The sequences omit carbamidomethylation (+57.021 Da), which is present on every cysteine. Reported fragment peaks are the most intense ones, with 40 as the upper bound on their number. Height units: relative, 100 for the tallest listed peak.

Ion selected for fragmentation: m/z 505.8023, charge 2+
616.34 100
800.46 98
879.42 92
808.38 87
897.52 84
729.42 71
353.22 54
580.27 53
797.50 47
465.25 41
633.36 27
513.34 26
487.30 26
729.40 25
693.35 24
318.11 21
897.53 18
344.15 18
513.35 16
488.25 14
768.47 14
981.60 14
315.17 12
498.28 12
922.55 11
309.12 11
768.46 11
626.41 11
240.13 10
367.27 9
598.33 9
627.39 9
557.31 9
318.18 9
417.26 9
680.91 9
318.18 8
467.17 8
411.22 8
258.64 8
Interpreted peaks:
ion	m/z
y5	487.30
y6 +E	616.34
y7 +L	729.42
y8 +A	800.46
y9 +P	897.52
y6-H2O	598.33
Proposed peptide: LPALEAVAAR
Match confidence: near certain
Next best: none found
Modifications: none; Elemental formula: C45H79N13O13; Theoretical neutral mass: 1009.5920 Da; Explained intensity: 34%; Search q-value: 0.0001; Measured neutral mass: 1009.590 Da

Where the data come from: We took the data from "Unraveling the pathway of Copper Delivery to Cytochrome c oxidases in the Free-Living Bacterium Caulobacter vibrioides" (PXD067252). Species of origin: Caulobacter vibrioides NA1000. Recorded for this sample: strain: NA1000; material: whole cells. The protease here was trypsin. The experiment used timsTOF Pro as its mass spectrometer.